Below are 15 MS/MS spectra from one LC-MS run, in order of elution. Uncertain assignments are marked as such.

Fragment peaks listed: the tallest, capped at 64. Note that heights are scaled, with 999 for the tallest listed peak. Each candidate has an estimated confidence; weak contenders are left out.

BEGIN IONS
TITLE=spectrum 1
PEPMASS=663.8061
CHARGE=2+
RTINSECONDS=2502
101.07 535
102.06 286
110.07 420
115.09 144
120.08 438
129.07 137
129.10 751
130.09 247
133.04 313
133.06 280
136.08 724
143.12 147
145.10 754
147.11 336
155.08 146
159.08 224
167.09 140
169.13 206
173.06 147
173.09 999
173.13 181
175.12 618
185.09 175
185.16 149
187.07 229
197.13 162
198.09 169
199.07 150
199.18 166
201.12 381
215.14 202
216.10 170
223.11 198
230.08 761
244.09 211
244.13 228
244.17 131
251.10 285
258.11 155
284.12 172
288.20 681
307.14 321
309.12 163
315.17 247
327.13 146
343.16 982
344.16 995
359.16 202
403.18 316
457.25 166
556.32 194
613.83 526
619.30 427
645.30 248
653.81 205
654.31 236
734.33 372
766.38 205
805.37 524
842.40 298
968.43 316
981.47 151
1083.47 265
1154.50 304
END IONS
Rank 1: TAADYAN[+0.9840]SEDLR - fairly confident
Modified residues: deamidation on N7 | Calculated mass: 1325.5735 Da | Error: +18.2 ppm | Bond coverage: 8 of 11
Matched peaks: y(1) 175.12; y(2) 288.20; y(5) 619.30; y(6) 734.33; y(7) 805.37; y(7)++ 403.18; y(8) 968.43; y(9) 1083.47; y(10) 1154.50; b(2) 173.09; b(3) 244.13; b(4) 359.16; b(2)-H2O 155.08; a(2) 145.10; int. AAD 258.11; imm. E 102.06; imm. Y 136.08

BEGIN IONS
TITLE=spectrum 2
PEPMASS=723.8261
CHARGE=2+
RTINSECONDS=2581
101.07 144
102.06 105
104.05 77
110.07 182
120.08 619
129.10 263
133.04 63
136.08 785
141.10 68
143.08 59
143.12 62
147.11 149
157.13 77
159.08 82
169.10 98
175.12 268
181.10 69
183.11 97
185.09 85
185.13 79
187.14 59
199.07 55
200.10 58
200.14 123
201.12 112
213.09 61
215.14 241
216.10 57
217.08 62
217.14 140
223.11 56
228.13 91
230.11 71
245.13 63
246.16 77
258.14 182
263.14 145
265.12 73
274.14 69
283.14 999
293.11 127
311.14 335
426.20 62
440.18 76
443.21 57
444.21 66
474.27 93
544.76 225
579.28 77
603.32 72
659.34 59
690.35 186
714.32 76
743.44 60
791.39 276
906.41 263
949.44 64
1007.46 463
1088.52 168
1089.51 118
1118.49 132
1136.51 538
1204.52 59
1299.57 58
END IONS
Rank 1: FYETDTSEEVAR - confident
Modified residues: none | Calculated mass: 1445.6311 Da | Error: +4.6 ppm | Bond coverage: 10 of 11
Matched peaks: y(1) 175.12; y(2) 246.16; y(4) 474.27; y(5) 603.32; y(6) 690.35; y(7) 791.39; y(8) 906.41; y(9) 1007.46; y(10) 1136.51; y(11) 1299.57; b(2) 311.14; b(3) 440.18; y(10)-H2O 1118.49; a(2) 283.14; int. TD-H2O 199.07; int. TD 217.08; int. YE-CO 265.12; int. YE 293.11; imm. E 102.06; imm. F 120.08; imm. Y 136.08

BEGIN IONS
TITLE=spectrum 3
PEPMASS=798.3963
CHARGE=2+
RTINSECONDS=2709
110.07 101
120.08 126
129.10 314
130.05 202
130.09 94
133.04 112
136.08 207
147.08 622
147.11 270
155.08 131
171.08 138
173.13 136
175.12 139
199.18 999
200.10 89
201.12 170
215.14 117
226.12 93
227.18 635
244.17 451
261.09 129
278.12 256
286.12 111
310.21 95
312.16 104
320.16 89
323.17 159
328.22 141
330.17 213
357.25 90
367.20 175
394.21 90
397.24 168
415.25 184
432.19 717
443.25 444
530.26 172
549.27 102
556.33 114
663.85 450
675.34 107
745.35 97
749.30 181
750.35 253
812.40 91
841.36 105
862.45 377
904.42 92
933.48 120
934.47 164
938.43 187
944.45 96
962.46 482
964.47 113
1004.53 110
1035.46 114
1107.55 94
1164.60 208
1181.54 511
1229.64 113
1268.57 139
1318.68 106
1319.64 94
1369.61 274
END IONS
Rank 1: IITSPGSVHASNPGMQ - fairly confident
Modified residues: none | Calculated mass: 1594.7773 Da | Error: +0.4 ppm | Bond coverage: 7 of 15
Matched peaks: y(1) 147.08; y(2) 278.12; y(4) 432.19; y(8) 841.36; y(12) 1181.54; y(13) 1268.57; y(14) 1369.61; b(2) 227.18; b(3) 328.22; b(4) 415.25; b(12) 1164.60; b(14) 1318.68; y(1)-NH3 130.05; y(2)-NH3 261.09; b(3)-H2O 310.21; b(4)-H2O 397.24; a(2) 199.18; int. PG 155.08; int. IT 215.14; int. PGM 286.12; imm. H 110.07

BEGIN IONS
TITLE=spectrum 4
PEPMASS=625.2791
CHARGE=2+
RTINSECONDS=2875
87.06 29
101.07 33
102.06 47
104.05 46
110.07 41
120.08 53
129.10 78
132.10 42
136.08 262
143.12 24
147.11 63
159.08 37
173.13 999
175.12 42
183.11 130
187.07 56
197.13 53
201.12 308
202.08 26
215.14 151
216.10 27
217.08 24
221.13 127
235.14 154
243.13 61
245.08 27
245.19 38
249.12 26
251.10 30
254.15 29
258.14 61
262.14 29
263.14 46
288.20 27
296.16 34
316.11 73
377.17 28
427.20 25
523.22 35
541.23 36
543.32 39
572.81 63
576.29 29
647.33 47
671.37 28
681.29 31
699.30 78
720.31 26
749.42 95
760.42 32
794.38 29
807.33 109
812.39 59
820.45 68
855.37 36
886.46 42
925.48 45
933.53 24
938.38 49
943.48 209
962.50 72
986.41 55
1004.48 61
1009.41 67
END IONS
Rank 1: YVMSDEVYDK with an M+1 precursor - tentative
Matched peaks: y(1) 147.11; y(2) 262.14; y(7) 855.37; y(8) 986.41; b(2) 263.14; y(1)-H2O 129.10; a(2) 235.14; imm. E 102.06; imm. M 104.05; imm. Y 136.08

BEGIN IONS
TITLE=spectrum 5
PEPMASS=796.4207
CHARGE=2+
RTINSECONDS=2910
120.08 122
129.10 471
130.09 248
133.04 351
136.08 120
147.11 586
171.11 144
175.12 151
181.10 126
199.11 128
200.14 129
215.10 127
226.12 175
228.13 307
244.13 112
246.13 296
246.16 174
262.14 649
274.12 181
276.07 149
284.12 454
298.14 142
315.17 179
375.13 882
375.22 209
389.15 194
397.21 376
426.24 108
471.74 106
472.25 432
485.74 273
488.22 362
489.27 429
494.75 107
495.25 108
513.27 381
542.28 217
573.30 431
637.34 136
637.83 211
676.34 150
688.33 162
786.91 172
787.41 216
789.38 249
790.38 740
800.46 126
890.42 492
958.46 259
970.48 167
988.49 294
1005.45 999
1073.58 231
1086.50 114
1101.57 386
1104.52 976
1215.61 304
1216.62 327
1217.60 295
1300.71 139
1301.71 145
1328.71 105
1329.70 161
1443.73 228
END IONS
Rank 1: RNIEYNPTINIDK with an M+2 precursor - confident
Modified residues: none | Calculated mass: 1588.8209 Da | Bond coverage: 8 of 12
Matched peaks: y(1) 147.11; y(2) 262.14; y(3) 375.22; y(4) 489.27; y(7) 800.46; b(4) 513.27; b(5) 676.34; b(6) 790.38; b(8) 988.49; b(8)++ 494.75; b(9) 1101.57; b(10) 1215.61; b(11) 1328.71; b(12) 1443.73; y(1)-H2O 129.10; y(1)-NH3 130.09; y(2)-H2O 244.13; y(4)-NH3 472.25; b(8)-H2O 970.48; b(8)-H2O++ 485.74; b(9)-H2O++ 542.28; a(9) 1073.58; a(11) 1300.71; parent-NH3++ 786.91; int. NPTI 426.24; imm. Y 136.08; b(8)++ isotope 495.25; parent-NH3++ isotope 787.41; b(10) isotope 1216.62; a(11) isotope 1301.71

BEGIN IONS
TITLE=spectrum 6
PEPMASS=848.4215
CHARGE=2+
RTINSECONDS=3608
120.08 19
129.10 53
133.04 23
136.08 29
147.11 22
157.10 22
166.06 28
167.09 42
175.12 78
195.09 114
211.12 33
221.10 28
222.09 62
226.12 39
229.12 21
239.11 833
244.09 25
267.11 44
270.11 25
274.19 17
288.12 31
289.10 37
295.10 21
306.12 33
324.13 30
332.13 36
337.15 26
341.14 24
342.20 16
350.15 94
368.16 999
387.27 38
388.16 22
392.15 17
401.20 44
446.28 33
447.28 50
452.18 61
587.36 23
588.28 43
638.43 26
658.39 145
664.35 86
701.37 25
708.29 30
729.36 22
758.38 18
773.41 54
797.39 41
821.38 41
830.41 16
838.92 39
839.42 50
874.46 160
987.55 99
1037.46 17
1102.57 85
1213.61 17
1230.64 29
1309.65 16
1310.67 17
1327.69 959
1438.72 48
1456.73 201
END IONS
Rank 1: THEPQDITDAAELVR with an M+1 precursor - confident
Modified residues: none | Calculated mass: 1693.8271 Da | Bond coverage: 12 of 14
Matched peaks: y(1) 175.12; y(2) 274.19; y(3) 387.27; y(6) 658.39; y(7) 773.41; y(8) 874.46; y(9) 987.55; y(10) 1102.57; y(11) 1230.64; y(12) 1327.69; y(12)++ 664.35; y(13) 1456.73; y(14)++ 797.39; b(2) 239.11; b(3) 368.16; b(6) 708.29; b(7) 821.38; b(9) 1037.46; y(11)-NH3 1213.61; y(13)-H2O 1438.72; b(2)-H2O 221.10; b(3)-H2O 350.15; a(2) 211.12; parent-H2O++ 838.92; int. PQ 226.12; int. DI 229.12; int. QD 244.09; int. HE 267.11; int. TDA-H2O 270.11; int. TDA 288.12; int. PQD 341.14; int. ELV 342.20; int. ITDA 401.20; parent-H2O++ isotope 839.42

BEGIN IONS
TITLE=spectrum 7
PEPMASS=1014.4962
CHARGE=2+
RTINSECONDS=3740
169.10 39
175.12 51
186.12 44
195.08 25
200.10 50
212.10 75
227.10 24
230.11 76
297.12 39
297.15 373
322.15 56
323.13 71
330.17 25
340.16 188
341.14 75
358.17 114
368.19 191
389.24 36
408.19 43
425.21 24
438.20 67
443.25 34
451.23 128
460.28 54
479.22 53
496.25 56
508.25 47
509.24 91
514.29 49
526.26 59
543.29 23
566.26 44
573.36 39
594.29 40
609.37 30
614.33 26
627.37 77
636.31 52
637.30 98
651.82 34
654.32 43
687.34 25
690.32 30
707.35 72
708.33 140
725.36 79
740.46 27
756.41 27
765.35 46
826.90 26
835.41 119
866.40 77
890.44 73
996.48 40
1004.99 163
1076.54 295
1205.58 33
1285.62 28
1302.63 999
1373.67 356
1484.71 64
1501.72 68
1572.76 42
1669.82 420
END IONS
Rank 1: QTQPAQAPEPLTQADFER with an M+1 precursor - confident
Modified residues: none | Calculated mass: 2025.9756 Da | Bond coverage: 14 of 17
Matched peaks: y(1) 175.12; y(3) 451.23; y(4) 566.26; y(5) 637.30; y(6) 765.35; y(7) 866.40; y(9) 1076.54; y(10) 1205.58; y(11) 1302.63; y(11)++ 651.82; y(12) 1373.67; y(12)++ 687.34; y(13) 1501.72; y(14) 1572.76; y(15) 1669.82; y(15)++ 835.41; b(2) 230.11; b(3) 358.17; b(5) 526.26; b(6) 654.32; b(7) 725.36; y(10)-H2O++ 594.29; y(13)-NH3 1484.71; y(15)-NH3++ 826.90; y(16)-H2O++ 890.44; b(2)-H2O 212.10; b(3)-H2O 340.16; b(3)-NH3 341.14; b(4)-NH3 438.20; b(5)-H2O 508.25; b(5)-NH3 509.24; b(6)-H2O 636.31; b(7)-H2O 707.35; b(7)-NH3 708.33; parent-H2O++ 1004.99; int. PA 169.10; int. AQ 200.10; int. PE 227.10; int. QPA 297.15; int. PAQA 368.19

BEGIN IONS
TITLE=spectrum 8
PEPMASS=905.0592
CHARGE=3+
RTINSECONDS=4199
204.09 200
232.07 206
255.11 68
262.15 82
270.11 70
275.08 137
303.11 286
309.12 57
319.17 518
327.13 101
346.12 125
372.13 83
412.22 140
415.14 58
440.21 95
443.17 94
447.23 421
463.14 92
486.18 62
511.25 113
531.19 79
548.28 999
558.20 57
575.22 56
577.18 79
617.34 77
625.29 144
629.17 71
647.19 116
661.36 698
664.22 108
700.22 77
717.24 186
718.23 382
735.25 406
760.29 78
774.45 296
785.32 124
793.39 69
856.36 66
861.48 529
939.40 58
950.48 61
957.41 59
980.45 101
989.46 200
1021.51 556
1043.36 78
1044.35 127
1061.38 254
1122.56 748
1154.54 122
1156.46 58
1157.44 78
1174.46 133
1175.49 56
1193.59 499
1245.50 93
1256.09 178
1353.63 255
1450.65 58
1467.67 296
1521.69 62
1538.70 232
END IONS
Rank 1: C[+57.0215]AAC[+57.0215]NSAPDGGIANC[+57.0215]ATC[+57.0215]SLLTQGSR with an M+1 precursor - confident
Modified residues: carbamidomethylation on C1, carbamidomethylation on C4, carbamidomethylation on C15 and carbamidomethylation on C18 | Calculated mass: 2711.1520 Da | Bond coverage: 20 of 25
Matched peaks: y(2) 262.15; y(3) 319.17; y(4) 447.23; y(5) 548.28; y(6) 661.36; y(7) 774.45; y(8) 861.48; y(9) 1021.51; y(9)++ 511.25; y(10) 1122.56; y(11) 1193.59; y(12) 1353.63; y(13) 1467.67; y(14) 1538.70; y(19)++ 989.46; b(2) 232.07; b(3) 303.11; b(4) 463.14; b(5) 577.18; b(6) 664.22; b(7) 735.25; b(11) 1061.38; b(12) 1174.46; b(13) 1245.50; y(13)-NH3 1450.65; y(19)-H2O++ 980.45; b(6)-NH3 647.19; b(7)-H2O 717.24; b(7)-NH3 718.23; b(11)-H2O 1043.36; b(11)-NH3 1044.35; b(12)-H2O 1156.46; b(12)-NH3 1157.44; int. PDG 270.11; int. C[+57.0215]N 275.08; int. PDGG 327.13; int. AC[+57.0215]N 346.12; int. PDGGI 440.21

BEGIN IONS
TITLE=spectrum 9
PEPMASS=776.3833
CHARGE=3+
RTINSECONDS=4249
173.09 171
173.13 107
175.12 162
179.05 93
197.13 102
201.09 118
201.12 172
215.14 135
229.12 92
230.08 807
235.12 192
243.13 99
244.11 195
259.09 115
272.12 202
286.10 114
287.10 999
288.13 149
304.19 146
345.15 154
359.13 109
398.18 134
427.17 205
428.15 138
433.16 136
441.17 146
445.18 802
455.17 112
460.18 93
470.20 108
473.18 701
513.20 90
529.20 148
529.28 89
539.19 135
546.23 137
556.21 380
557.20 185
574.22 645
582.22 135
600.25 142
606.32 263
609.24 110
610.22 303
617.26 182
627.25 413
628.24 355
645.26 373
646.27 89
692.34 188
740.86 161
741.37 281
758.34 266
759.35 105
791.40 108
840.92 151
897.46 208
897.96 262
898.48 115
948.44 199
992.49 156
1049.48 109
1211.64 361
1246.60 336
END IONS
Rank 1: SSEEVIVTPHPDLETPSNAFR with an M+2 precursor - fairly confident
Modified residues: none | Calculated mass: 2324.1285 Da | Bond coverage: 7 of 20
Matched peaks: y(1) 175.12; y(11) 1246.60; y(12)++ 692.34; y(13)++ 740.86; y(15)++ 840.92; y(16)++ 897.46; b(4) 433.16; b(3)-H2O 286.10; y(13)++ isotope 741.37; y(16)++ isotope 897.96

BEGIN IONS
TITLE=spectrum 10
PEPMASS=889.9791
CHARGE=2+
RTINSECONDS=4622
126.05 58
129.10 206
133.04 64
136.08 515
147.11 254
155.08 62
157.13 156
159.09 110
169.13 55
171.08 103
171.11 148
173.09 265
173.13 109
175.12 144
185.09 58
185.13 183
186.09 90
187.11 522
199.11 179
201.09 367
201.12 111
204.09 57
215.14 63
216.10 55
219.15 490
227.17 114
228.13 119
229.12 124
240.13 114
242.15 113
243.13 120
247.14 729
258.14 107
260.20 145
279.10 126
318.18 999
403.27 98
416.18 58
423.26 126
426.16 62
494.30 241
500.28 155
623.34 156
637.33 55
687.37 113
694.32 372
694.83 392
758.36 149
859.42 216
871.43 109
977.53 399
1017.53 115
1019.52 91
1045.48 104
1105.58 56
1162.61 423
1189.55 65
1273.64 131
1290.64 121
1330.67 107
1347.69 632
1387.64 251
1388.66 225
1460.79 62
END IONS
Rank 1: FVALGQGQSPVAEAYLK with an M+1 precursor - confident
Modified residues: none | Calculated mass: 1776.9410 Da | Bond coverage: 11 of 16
Matched peaks: y(1) 147.11; y(2) 260.20; y(3) 423.26; y(4) 494.30; y(5) 623.34; y(9) 977.53; y(10) 1105.58; y(11) 1162.61; y(13) 1347.69; y(14) 1460.79; b(2) 247.14; b(3) 318.18; y(1)-H2O 129.10; y(12)-NH3 1273.64; y(12)-NH3++ 637.33; y(13)-NH3 1330.67; b(9)-NH3 871.43; a(2) 219.15; int. AL-CO 157.13; int. VA 171.11; int. AE-CO 173.09; int. SP 185.09; int. AL 185.13; int. GQ 186.09; int. AE 201.09; int. QS 216.10; int. ALG 242.15; imm. Y 136.08

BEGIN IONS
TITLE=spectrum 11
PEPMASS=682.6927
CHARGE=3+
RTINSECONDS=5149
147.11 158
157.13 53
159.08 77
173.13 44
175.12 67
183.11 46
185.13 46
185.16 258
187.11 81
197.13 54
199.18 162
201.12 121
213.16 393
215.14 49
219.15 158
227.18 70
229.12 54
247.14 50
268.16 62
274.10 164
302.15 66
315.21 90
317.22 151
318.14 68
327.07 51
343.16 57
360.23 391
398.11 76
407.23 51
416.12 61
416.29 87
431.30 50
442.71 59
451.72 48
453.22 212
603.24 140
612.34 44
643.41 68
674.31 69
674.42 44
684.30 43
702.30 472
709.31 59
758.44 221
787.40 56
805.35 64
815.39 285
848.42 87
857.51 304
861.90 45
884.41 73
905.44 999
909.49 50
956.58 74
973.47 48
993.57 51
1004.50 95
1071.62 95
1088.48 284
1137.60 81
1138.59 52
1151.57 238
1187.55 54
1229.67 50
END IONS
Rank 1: RDDESVISADVVDNIVAVK with an M+2 precursor - confident
Modified residues: none | Calculated mass: 2043.0484 Da | Bond coverage: 12 of 18
Matched peaks: y(1) 147.11; y(3) 317.22; y(4) 416.29; y(6) 643.41; y(7) 758.44; y(8) 857.51; y(9) 956.58; y(12) 1229.67; b(5) 603.24; b(6) 702.30; b(7) 815.39; b(8)++ 451.72; b(9) 973.47; b(10) 1088.48; b(11) 1187.55; b(6)-H2O 684.30; b(8)-H2O 884.41; b(8)-H2O++ 442.71; a(6) 674.31; a(7) 787.40; int. SAD 274.10; int. DNI 343.16

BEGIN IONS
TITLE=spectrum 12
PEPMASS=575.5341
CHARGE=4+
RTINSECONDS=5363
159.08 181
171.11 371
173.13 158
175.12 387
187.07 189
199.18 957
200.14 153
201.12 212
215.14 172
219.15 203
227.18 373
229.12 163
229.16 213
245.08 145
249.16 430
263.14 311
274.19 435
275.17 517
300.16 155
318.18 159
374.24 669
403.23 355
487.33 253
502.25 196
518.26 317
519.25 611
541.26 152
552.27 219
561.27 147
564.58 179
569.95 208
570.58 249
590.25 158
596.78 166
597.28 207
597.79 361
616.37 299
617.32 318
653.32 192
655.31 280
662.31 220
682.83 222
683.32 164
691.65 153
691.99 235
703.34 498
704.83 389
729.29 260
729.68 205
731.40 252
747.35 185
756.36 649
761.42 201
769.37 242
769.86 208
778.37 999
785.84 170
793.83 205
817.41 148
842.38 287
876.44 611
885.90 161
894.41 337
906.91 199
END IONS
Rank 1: ILDAVGTNIQEVNYDEIVGAK with a calcium ion in place of two protons (+37.947 Da) (unlocalised) - tentative
Matched peaks: y(3) 275.17; y(4) 374.24; y(5) 487.33; y(6) 616.37; y(16)++ 894.41; b(2) 227.18; y(2)-H2O 200.14; y(2)-NH3 201.12; y(8)-H2O 876.44; y(16)-NH3++ 885.90; a(2) 199.18; int. LDA 300.16

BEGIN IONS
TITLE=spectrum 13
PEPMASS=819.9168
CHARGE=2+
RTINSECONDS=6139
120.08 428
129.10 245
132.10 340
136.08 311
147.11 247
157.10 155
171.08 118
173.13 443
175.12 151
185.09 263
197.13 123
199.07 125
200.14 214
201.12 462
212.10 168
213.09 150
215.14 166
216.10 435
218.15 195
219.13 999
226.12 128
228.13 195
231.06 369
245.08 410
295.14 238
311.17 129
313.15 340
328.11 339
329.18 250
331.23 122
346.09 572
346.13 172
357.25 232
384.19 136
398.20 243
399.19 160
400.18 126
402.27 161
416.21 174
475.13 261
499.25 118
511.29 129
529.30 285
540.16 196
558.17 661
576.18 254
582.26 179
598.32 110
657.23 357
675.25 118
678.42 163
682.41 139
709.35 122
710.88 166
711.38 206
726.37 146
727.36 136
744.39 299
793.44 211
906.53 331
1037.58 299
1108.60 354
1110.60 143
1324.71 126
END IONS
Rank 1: ESPSQAMLDYLALAK with an M+2 precursor - confident
Modified residues: none | Calculated mass: 1635.8178 Da | Bond coverage: 10 of 14
Matched peaks: y(1) 147.11; y(2) 218.15; y(3) 331.23; y(4) 402.27; y(6) 678.42; y(7) 793.44; y(8) 906.53; y(9) 1037.58; y(10) 1108.60; y(13)++ 710.88; y(1)-H2O 129.10; y(2)-H2O 200.14; y(2)-NH3 201.12; b(2)-H2O 199.07; b(6)-H2O 582.26; int. PSQ-H2O 295.14; int. PSQ 313.15; int. PSQA 384.19; int. SPSQ 400.18; imm. Y 136.08; y(13)++ isotope 711.38

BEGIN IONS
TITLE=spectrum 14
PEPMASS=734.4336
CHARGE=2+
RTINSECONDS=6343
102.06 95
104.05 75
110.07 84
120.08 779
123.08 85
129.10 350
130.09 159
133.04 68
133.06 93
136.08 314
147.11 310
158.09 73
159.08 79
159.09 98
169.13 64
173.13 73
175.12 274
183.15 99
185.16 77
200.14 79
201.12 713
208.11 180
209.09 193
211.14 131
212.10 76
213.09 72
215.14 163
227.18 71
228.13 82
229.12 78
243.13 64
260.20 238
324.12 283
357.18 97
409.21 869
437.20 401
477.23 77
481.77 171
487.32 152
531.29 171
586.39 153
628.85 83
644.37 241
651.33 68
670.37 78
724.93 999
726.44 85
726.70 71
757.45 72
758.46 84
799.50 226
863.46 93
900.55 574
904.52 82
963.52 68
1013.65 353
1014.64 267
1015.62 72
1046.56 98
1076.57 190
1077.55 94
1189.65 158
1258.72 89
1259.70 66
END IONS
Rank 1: QPDILTNVVNLIK with an M+1 precursor - confident
Modified residues: none | Calculated mass: 1465.8504 Da | Bond coverage: 6 of 12
Matched peaks: y(1) 147.11; y(2) 260.20; y(4) 487.32; y(5) 586.39; y(7) 799.50; y(8) 900.55; y(1)-H2O 129.10; y(1)-NH3 130.09; b(2)-H2O 208.11; b(2)-NH3 209.09; b(3)-NH3 324.12; b(4)-NH3 437.20; b(6)-NH3 651.33; b(8)-H2O 863.46; b(10)-H2O 1076.57; b(10)-NH3 1077.55; b(11)-H2O 1189.65; parent-H2O++ 724.93; int. NL-CO 200.14; int. DI-CO 201.12; int. PD 213.09; int. LT 215.14; int. IL 227.18; int. NL 228.13; int. DI 229.12

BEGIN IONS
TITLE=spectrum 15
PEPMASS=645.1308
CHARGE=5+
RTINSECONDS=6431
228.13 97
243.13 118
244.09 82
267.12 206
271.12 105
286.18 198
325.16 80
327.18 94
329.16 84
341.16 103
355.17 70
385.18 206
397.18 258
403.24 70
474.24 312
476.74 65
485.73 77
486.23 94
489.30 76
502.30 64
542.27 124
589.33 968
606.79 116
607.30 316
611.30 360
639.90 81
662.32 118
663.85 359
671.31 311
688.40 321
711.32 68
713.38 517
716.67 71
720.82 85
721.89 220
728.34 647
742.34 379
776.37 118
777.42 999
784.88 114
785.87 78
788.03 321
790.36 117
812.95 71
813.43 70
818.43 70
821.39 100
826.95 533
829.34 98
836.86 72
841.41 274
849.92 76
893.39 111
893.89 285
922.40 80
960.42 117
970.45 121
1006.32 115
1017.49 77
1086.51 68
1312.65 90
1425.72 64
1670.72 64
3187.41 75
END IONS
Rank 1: LKEELDALREEVQVLNEELEVMHGQNR with an M+1 precursor - confident
Modified residues: none | Calculated mass: 3219.6194 Da | Bond coverage: 14 of 26
Matched peaks: y(4) 474.24; y(5) 611.30; y(6) 742.34; y(7) 841.41; y(8) 970.45; y(8)++ 485.73; y(9)++ 542.27; y(10)++ 606.79; y(11)++ 671.31; y(12)++ 728.34; y(13)++ 784.88; y(24)++ 1425.72; b(11)++ 663.85; b(12)++ 713.38; b(13)++ 777.42; b(14)++ 826.95; b(15)+++ 589.33; y(11)-H2O++ 662.32; y(13)-NH3++ 776.37; b(14)-NH3++ 818.43; int. VQ 228.13; int. EL 243.13; int. NE 244.09; y(10)++ isotope 607.30

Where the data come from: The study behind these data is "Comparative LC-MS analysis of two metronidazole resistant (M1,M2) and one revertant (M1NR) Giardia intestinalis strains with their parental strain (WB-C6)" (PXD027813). Species: Giardia lamblia ATCC 50803. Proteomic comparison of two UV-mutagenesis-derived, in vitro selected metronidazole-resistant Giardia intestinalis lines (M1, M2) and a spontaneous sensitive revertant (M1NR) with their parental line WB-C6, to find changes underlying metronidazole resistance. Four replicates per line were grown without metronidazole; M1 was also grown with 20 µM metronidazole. Trophozoites grown to 80% confluence in TYI-S-33, PBS-washed pellets lysed in octyl glucopyranoside/6 M urea, reduced, alkylated, on-filter trypsin digest; label-free 150 min C18 reversed-phase gradient on Q Exactive Plus Orbitrap. Sample conditions: material: trophozoite cells; medium: TYI-S-33; strain: WB-C6; genotype: parental, metronidazole sensitive. Protease for the digest: trypsin. Spectra from Q Exactive Plus, fragmentation method HCD.